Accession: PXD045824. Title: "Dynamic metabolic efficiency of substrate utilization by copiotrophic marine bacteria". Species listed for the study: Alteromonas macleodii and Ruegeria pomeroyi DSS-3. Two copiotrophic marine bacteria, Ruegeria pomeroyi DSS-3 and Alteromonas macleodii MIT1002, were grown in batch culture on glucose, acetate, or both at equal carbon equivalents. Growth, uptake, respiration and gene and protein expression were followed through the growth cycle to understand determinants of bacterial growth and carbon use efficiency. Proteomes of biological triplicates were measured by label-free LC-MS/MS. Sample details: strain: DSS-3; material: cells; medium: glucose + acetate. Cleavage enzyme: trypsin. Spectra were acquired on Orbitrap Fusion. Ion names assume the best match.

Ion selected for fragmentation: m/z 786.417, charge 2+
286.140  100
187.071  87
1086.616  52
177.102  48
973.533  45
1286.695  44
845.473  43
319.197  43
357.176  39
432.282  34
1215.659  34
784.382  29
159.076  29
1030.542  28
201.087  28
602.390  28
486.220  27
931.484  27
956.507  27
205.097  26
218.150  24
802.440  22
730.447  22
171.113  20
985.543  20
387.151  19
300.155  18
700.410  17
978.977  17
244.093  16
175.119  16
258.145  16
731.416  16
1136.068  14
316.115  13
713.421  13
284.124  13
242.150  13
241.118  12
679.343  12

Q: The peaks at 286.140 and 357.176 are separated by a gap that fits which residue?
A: Peak-to-peak difference 71.036; matches alanine (A), residue mass 71.037.

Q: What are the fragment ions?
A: 286.140 -> b3, 187.071 -> b2, 1086.616 -> y10, 973.533 -> y9, 1286.695 -> y12, 845.473 -> y8, 319.197 -> y3, 357.176 -> b4, 432.282 -> y4, 1215.659 -> y11, 159.076 -> a2, 201.087 -> int AE, 602.390 -> y6, 486.220 -> b5, 956.507 -> y9-NH3, 218.150 -> y2, 730.447 -> y7, 171.113 -> int AV, 300.155 -> int VAE, 244.093 -> int QD, 258.145 -> a3, 713.421 -> y7-NH3, 242.150 -> int LQ

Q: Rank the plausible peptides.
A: DAVAELQDQGLLTAK (99%)

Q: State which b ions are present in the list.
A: b2, b3, b4 and b5.

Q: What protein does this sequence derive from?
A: Pyruvate dehydrogenase complex repressor (pdhR, Q5LNH4, Ruegeria pomeroyi), residues 53 to 67.

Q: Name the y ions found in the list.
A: y2, y3, y4, y6, y7, y8, y9, y10, y11 and y12.

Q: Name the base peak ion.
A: m/z 286.140 represents b3, namely the first 3 residues (DAV), charge 1+.